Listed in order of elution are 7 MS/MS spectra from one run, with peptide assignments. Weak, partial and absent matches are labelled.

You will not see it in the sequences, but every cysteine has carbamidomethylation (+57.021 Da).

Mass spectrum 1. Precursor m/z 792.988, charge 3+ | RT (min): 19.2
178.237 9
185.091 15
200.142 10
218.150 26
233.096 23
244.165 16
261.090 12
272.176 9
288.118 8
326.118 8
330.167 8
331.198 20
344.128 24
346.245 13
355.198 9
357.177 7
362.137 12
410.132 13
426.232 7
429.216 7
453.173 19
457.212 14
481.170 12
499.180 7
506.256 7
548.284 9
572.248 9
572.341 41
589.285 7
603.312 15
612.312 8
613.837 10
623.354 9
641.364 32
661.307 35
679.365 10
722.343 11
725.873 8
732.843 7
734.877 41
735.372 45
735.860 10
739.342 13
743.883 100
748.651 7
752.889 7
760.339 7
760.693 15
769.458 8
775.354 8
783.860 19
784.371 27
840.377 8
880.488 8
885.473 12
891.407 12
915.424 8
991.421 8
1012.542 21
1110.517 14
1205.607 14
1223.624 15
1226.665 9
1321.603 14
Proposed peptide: EGDGS[+79.9663]ATTDAAPATS[+79.9663]PKAEEPSK
Confidence in the match: 0.60
Other possibilities: EGDGSAT[+79.9663]TDAAPATS[+79.9663]PKAEEPSK [0.10]; EGDGS[+79.9663]ATTDAAPAT[+79.9663]SPKAEEPSK [0.10]
The site of the modification is ambiguous.
From protein: Neuromodulin (Gap43, P06837)
Fragment matches (first sequence):
178.237 9 unassigned
185.091 15 unassigned
200.142 10 unassigned
218.150 26 unassigned
233.096 23 unassigned
244.165 16 unassigned
261.090 12 unassigned
272.176 9 unassigned
288.118 8 unassigned
326.118 8 unassigned
330.167 8 unassigned
331.198 20 y3
344.128 24 unassigned
346.245 13 unassigned
355.198 9 unassigned
357.177 7 unassigned
362.137 12 unassigned
410.132 13 unassigned
426.232 7 unassigned
429.216 7 unassigned
453.173 19 unassigned
457.212 14 unassigned
481.170 12 unassigned
499.180 7 b6-H3PO4
506.256 7 unassigned
548.284 9 unassigned
572.248 9 y5-NH3
572.341 41 unassigned
589.285 7 y5
603.312 15 unassigned
612.312 8 y12-H3PO4++
613.837 10 unassigned
623.354 9 unassigned
641.364 32 unassigned
661.307 35 y12++
679.365 10 unassigned
722.343 11 unassigned
725.873 8 unassigned
732.843 7 unassigned
734.877 41 unassigned
735.372 45 unassigned
735.860 10 unassigned
739.342 13 unassigned
743.883 100 unassigned
748.651 7 unassigned
752.889 7 unassigned
760.339 7 p-H3PO4+++
760.693 15 unassigned
769.458 8 unassigned
775.354 8 unassigned
783.860 19 unassigned
784.371 27 unassigned
840.377 8 y16++
880.488 8 unassigned
885.473 12 y8
891.407 12 unassigned
915.424 8 unassigned
991.421 8 unassigned
1012.542 21 unassigned
1110.517 14 unassigned
1205.607 14 unassigned
1223.624 15 y12-H3PO4
1226.665 9 unassigned
1321.603 14 y12

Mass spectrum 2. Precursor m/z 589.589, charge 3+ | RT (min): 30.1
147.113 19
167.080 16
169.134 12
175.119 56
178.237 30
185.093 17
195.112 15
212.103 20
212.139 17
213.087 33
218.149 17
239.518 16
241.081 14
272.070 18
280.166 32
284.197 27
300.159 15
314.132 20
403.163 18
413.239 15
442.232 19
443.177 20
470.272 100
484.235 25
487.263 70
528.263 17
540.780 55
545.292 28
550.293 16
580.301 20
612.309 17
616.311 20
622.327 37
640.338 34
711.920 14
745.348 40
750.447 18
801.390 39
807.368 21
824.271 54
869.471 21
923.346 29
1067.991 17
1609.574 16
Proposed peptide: VPS[+79.9663]SDEEVVEEPQSR
Confidence in the match: 0.50
Other possibilities: VPSS[+79.9663]DEEVVEEPQSR [0.35]
The site of the modification is ambiguous.
From protein: 182 kDa tankyrase-1-binding protein (Tnks1bp1, P58871)
Fragment matches (first sequence):
147.113 19 unassigned
167.080 16 unassigned
169.134 12 a2
175.119 56 y1
178.237 30 unassigned
185.093 17 unassigned
195.112 15 unassigned
212.103 20 unassigned
212.139 17 unassigned
213.087 33 unassigned
218.149 17 unassigned
239.518 16 unassigned
241.081 14 unassigned
272.070 18 unassigned
280.166 32 unassigned
284.197 27 unassigned
300.159 15 unassigned
314.132 20 unassigned
403.163 18 unassigned
413.239 15 unassigned
442.232 19 unassigned
443.177 20 unassigned
470.272 100 unassigned
484.235 25 unassigned
487.263 70 y4
528.263 17 unassigned
540.780 55 unassigned
545.292 28 unassigned
550.293 16 unassigned
580.301 20 unassigned
612.309 17 unassigned
616.311 20 y5
622.327 37 unassigned
640.338 34 unassigned
711.920 14 unassigned
745.348 40 y6
750.447 18 unassigned
801.390 39 unassigned
807.368 21 unassigned
824.271 54 b7
869.471 21 unassigned
923.346 29 b8
1067.991 17 unassigned
1609.574 16 unassigned

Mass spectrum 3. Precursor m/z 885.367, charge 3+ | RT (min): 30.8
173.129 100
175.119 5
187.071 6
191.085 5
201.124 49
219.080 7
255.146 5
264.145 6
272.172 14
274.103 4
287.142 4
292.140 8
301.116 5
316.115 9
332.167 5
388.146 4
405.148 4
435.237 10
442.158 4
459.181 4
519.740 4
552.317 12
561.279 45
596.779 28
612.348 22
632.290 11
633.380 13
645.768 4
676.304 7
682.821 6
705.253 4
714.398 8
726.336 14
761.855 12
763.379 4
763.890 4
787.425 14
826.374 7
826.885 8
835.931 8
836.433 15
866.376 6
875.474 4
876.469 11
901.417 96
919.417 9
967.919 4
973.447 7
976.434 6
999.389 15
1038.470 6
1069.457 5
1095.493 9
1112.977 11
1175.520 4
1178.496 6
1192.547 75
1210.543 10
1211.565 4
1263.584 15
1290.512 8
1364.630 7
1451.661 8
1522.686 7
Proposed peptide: TVMSGENADEASTAPGHPQDGS[+79.9663]YPR
Confidence in the match: 0.99
Other possibilities: none close
From protein: Potassium voltage-gated channel subfamily A member 1 (Kcna1, P16388)
Fragment matches:
173.129 100 a2
175.119 5 y1
187.071 6 GE internal
191.085 5 MS-CO internal
201.124 49 b2
219.080 7 MS internal
255.146 5 y2-NH3
264.145 6 unassigned
272.172 14 y2
274.103 4 SGE internal
287.142 4 unassigned
292.140 8 PGH internal
301.116 5 GEN internal
316.115 9 ADE internal
332.167 5 b3
388.146 4 SGEN internal
405.148 4 unassigned
435.237 10 y3
442.158 4 unassigned
459.181 4 unassigned
519.740 4 y9-H3PO4++
552.317 12 unassigned
561.279 45 y5-H3PO4
596.779 28 y11-H3PO4++
612.348 22 unassigned
632.290 11 y12-H3PO4++
633.380 13 unassigned
645.768 4 y11++
676.304 7 y6-H3PO4
682.821 6 y13-H3PO4++
705.253 4 unassigned
714.398 8 unassigned
726.336 14 y14-H3PO4++
761.855 12 y15-H3PO4++
763.379 4 unassigned
763.890 4 unassigned
787.425 14 unassigned
826.374 7 y16-H3PO4++
826.885 8 unassigned
835.931 8 unassigned
836.433 15 unassigned
866.376 6 unassigned
875.474 4 unassigned
876.469 11 unassigned
901.417 96 y8-H3PO4
919.417 9 y18-H3PO4++
967.919 4 unassigned
973.447 7 unassigned
976.434 6 y19-H3PO4++
999.389 15 y8
1038.470 6 y9-H3PO4
1069.457 5 y21-H3PO4++
1095.493 9 y10-H3PO4
1112.977 11 y22-H3PO4++
1175.520 4 unassigned
1178.496 6 y23-H3PO4++
1192.547 75 y11-H3PO4
1210.543 10 unassigned
1211.565 4 unassigned
1263.584 15 y12-H3PO4
1290.512 8 y11
1364.630 7 y13-H3PO4
1451.661 8 y14-H3PO4
1522.686 7 y15-H3PO4

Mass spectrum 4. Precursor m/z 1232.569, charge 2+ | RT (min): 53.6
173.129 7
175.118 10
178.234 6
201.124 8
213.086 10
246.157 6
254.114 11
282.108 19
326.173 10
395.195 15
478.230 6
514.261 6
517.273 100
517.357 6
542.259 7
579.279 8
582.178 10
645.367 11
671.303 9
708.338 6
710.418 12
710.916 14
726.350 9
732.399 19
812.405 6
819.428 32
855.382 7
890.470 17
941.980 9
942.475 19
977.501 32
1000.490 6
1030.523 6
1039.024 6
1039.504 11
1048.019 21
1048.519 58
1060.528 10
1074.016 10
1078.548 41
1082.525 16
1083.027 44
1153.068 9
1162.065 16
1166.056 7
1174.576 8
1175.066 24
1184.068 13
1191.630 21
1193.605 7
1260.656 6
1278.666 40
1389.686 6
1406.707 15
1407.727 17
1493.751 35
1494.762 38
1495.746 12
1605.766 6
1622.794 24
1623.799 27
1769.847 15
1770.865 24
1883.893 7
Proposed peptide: TTS[+79.9663]PDLFESQSLTSASSKPSSAR
Confidence in the match: 0.95
Other possibilities: none close
From protein: Epsin-2 (Epn2, Q8CHU3)
Fragment matches:
173.129 7 SL-CO internal
175.118 10 y1
178.234 6 unassigned
201.124 8 SL internal
213.086 10 PD internal
246.157 6 y2
254.114 11 unassigned
282.108 19 unassigned
326.173 10 PDL internal
395.195 15 unassigned
478.230 6 unassigned
514.261 6 unassigned
517.273 100 y5
517.357 6 unassigned
542.259 7 unassigned
579.279 8 unassigned
582.178 10 b5
645.367 11 y6
671.303 9 unassigned
708.338 6 unassigned
710.418 12 unassigned
710.916 14 unassigned
726.350 9 unassigned
732.399 19 y7
812.405 6 unassigned
819.428 32 y8
855.382 7 unassigned
890.470 17 y9
941.980 9 y18++
942.475 19 y18++ iso1
977.501 32 y10
1000.490 6 unassigned
1030.523 6 unassigned
1039.024 6 y20-H2O++
1039.504 11 y20-NH3++
1048.019 21 y20++
1048.519 58 unassigned
1060.528 10 y11-H2O
1074.016 10 unassigned
1078.548 41 y11
1082.525 16 y21-H3PO4++
1083.027 44 unassigned
1153.068 9 unassigned
1162.065 16 unassigned
1166.056 7 unassigned
1174.576 8 unassigned
1175.066 24 unassigned
1184.068 13 unassigned
1191.630 21 y12
1193.605 7 unassigned
1260.656 6 y13-H2O
1278.666 40 y13
1389.686 6 y14-NH3
1406.707 15 y14
1407.727 17 unassigned
1493.751 35 y15
1494.762 38 y15 iso1
1495.746 12 unassigned
1605.766 6 y16-NH3
1622.794 24 y16
1623.799 27 y16 iso1
1769.847 15 y17
1770.865 24 y17 iso1
1883.893 7 unassigned

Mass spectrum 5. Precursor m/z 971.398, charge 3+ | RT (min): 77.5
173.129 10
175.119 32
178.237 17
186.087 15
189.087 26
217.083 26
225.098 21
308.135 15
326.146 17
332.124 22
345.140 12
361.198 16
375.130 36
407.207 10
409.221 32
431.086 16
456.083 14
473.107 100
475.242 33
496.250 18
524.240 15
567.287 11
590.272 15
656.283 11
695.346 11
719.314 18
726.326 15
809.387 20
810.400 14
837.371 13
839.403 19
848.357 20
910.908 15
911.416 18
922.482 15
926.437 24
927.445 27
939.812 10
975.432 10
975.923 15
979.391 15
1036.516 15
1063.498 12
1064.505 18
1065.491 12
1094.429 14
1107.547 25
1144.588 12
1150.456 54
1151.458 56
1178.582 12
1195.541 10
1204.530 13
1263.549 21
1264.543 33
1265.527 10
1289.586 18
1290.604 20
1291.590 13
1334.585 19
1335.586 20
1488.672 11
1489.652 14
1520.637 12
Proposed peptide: SEQSSM[+15.9949]SIEFGQES[+79.9663]PEHSLAMDFSR
Confidence in the match: 0.70
Other possibilities: SEQSS[+79.9663]M[+15.9949]SIEFGQESPEHSLAMDFSR [0.10]; SEQS[+79.9663]SM[+15.9949]SIEFGQESPEHSLAMDFSR [0.05]; SEQSSM[+15.9949]S[+79.9663]IEFGQESPEHSLAMDFSR [0.05]
The site of the modification is ambiguous.
From protein: Microtubule-associated protein 1B (Map1b, P14873)
Fragment matches (first sequence):
173.129 10 unassigned
175.119 32 y1
178.237 17 unassigned
186.087 15 unassigned
189.087 26 a2
217.083 26 b2
225.098 21 unassigned
308.135 15 unassigned
326.146 17 unassigned
332.124 22 unassigned
345.140 12 b3
361.198 16 unassigned
375.130 36 unassigned
407.207 10 unassigned
409.221 32 y3
431.086 16 unassigned
456.083 14 unassigned
473.107 100 unassigned
475.242 33 unassigned
496.250 18 unassigned
524.240 15 y4
567.287 11 unassigned
590.272 15 unassigned
656.283 11 unassigned
695.346 11 unassigned
719.314 18 unassigned
726.326 15 y6
809.387 20 unassigned
810.400 14 unassigned
837.371 13 unassigned
839.403 19 y7
848.357 20 b8-H2O
910.908 15 unassigned
911.416 18 unassigned
922.482 15 unassigned
926.437 24 y8
927.445 27 y8 iso1
939.812 10 unassigned
975.432 10 unassigned
975.923 15 unassigned
979.391 15 unassigned
1036.516 15 unassigned
1063.498 12 y9
1064.505 18 unassigned
1065.491 12 unassigned
1094.429 14 unassigned
1107.547 25 unassigned
1144.588 12 unassigned
1150.456 54 unassigned
1151.458 56 unassigned
1178.582 12 unassigned
1195.541 10 unassigned
1204.530 13 unassigned
1263.549 21 b12-CH4SO
1264.543 33 unassigned
1265.527 10 unassigned
1289.586 18 y11
1290.604 20 unassigned
1291.590 13 unassigned
1334.585 19 unassigned
1335.586 20 unassigned
1488.672 11 unassigned
1489.652 14 unassigned
1520.637 12 unassigned

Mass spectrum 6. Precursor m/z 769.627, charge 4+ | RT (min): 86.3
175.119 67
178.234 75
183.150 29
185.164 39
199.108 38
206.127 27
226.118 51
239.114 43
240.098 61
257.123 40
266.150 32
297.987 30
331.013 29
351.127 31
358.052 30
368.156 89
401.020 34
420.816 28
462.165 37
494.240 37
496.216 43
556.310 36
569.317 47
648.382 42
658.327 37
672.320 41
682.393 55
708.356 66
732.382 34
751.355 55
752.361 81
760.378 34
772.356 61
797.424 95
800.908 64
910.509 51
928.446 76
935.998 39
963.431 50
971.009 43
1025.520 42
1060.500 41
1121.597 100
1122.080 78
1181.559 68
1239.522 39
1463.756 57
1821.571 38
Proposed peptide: AGS[+79.9663]PAGAGGQPGFAGVLHGPQDGVIDLTVGHR
Confidence in the match: 0.90
Other possibilities: none close
From protein: Sine oculis-binding protein homolog (Sobp, Q0P5V2)
Fragment matches:
175.119 67 y1
178.234 75 unassigned
183.150 29 unassigned
185.164 39 unassigned
199.108 38 unassigned
206.127 27 unassigned
226.118 51 PAG internal
239.114 43 unassigned
240.098 61 unassigned
257.123 40 AGAG internal
266.150 32 unassigned
297.987 30 unassigned
331.013 29 unassigned
351.127 31 unassigned
358.052 30 unassigned
368.156 89 unassigned
401.020 34 unassigned
420.816 28 unassigned
462.165 37 unassigned
494.240 37 b7-H3PO4
496.216 43 unassigned
556.310 36 unassigned
569.317 47 y5
648.382 42 unassigned
658.327 37 unassigned
672.320 41 unassigned
682.393 55 y6
708.356 66 unassigned
732.382 34 y14++
751.355 55 unassigned
752.361 81 unassigned
760.378 34 unassigned
772.356 61 unassigned
797.424 95 y7
800.908 64 y15++
910.509 51 y8
928.446 76 unassigned
935.998 39 unassigned
963.431 50 unassigned
971.009 43 y19++
1025.520 42 unassigned
1060.500 41 unassigned
1121.597 100 y22++
1122.080 78 unassigned
1181.559 68 unassigned
1239.522 39 unassigned
1463.756 57 y14
1821.571 38 unassigned

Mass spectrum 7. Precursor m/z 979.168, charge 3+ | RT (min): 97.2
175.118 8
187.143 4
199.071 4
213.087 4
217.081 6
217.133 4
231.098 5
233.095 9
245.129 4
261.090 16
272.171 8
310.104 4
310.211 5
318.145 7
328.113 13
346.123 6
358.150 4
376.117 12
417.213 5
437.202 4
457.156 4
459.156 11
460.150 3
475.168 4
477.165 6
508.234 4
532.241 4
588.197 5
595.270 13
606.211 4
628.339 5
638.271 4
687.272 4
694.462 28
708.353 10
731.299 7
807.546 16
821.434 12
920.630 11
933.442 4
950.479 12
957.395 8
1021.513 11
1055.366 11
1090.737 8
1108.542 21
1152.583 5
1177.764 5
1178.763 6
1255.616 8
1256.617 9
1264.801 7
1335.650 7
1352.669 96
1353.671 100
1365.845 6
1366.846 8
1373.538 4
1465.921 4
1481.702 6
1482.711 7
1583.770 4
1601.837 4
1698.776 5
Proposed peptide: S[+79.9663]DSRSESPEPGYVVTSSGLLLPVLLPR
Confidence in the match: 0.35
Other possibilities: SDSRSES[+79.9663]PEPGYVVTSSGLLLPVLLPR [0.35]; SDSRS[+79.9663]ESPEPGYVVTSSGLLLPVLLPR [0.10]; SDS[+79.9663]RSESPEPGYVVTSSGLLLPVLLPR [0.05]
The site of the modification is ambiguous.
From protein: Alsin (Als2, Q920R0)
Fragment matches (first sequence):
175.118 8 y1
187.143 4 unassigned
199.071 4 unassigned
213.087 4 unassigned
217.081 6 unassigned
217.133 4 unassigned
231.098 5 unassigned
233.095 9 unassigned
245.129 4 unassigned
261.090 16 unassigned
272.171 8 y2
310.104 4 unassigned
310.211 5 unassigned
318.145 7 unassigned
328.113 13 unassigned
346.123 6 unassigned
358.150 4 unassigned
376.117 12 unassigned
417.213 5 unassigned
437.202 4 unassigned
457.156 4 unassigned
459.156 11 unassigned
460.150 3 unassigned
475.168 4 unassigned
477.165 6 unassigned
508.234 4 unassigned
532.241 4 unassigned
588.197 5 unassigned
595.270 13 unassigned
606.211 4 unassigned
628.339 5 unassigned
638.271 4 unassigned
687.272 4 unassigned
694.462 28 y6
708.353 10 unassigned
731.299 7 b7-H3PO4
807.546 16 y7
821.434 12 unassigned
920.630 11 y8
933.442 4 unassigned
950.479 12 unassigned
957.395 8 b9-H3PO4
1021.513 11 unassigned
1055.366 11 b9
1090.737 8 y10
1108.542 21 unassigned
1152.583 5 unassigned
1177.764 5 y11
1178.763 6 y11 iso1
1255.616 8 unassigned
1256.617 9 unassigned
1264.801 7 y12
1335.650 7 unassigned
1352.669 96 unassigned
1353.671 100 unassigned
1365.845 6 y13
1366.846 8 y13 iso1
1373.538 4 unassigned
1465.921 4 unassigned
1481.702 6 unassigned
1482.711 7 unassigned
1583.770 4 unassigned
1601.837 4 unassigned
1698.776 5 unassigned
Another precursor seems to contribute: MEDTEPFSAELLSAMMR [z=2] - b2 (261.090) | b3 (376.117) | y3 (437.202) | b4 (477.165) | y4 (508.234) | y5 (595.270) | b5 (606.211) | y6 (708.353) | y7 (821.434) | y8 (950.479) | y9 (1021.513) | y10 (1108.542) | y11 (1255.616) | y12 (1352.669)

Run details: Material from Mus musculus was analysed. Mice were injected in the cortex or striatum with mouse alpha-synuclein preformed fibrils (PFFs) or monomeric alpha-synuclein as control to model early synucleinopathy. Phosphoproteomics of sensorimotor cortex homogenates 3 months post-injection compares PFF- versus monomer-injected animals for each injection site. Experimental condition: strain: C57; material: sensorimotor cortex homogenate; treatment: alpha-synuclein preformed fibrils; time: 3 months post-injection; extract: phosphopeptide enrichment (PolyMAC). Digestion was done with trypsin. Instrument: Orbitrap Fusion Lumos; fragmentation: HCD.